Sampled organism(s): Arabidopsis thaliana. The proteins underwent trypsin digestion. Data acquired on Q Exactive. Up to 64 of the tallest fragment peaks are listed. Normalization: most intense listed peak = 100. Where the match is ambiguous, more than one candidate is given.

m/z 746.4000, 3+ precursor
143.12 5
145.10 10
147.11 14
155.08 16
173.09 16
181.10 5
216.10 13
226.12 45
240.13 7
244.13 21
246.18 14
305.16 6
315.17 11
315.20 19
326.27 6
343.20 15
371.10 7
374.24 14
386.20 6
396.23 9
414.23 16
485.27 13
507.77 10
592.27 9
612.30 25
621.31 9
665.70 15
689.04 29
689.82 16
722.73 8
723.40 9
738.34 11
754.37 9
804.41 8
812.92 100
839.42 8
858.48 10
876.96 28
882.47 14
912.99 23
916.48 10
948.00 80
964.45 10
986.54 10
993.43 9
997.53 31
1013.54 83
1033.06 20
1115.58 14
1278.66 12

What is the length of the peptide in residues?
It contains 21 residues.

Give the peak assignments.
y14^2 812.92, y9 1013.54, y17^2 948.00, b3-H2O 226.12, y18^2 997.53, y19^3 689.04, y15^2 876.96, int PEEQK 612.30, b3 244.13, y19^2 1033.06, a4 315.20, b5 414.23, b2 173.09, b2-H2O 155.08, b4 343.20, y1 147.11, y2 246.18, y3 374.24, b6 485.27, y8 916.48, a2 145.10, b5-H2O 396.23, y14-NH3^2 804.41

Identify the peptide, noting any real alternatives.
  ATAVAAKPEEQKPNSNNIQVK, 0.99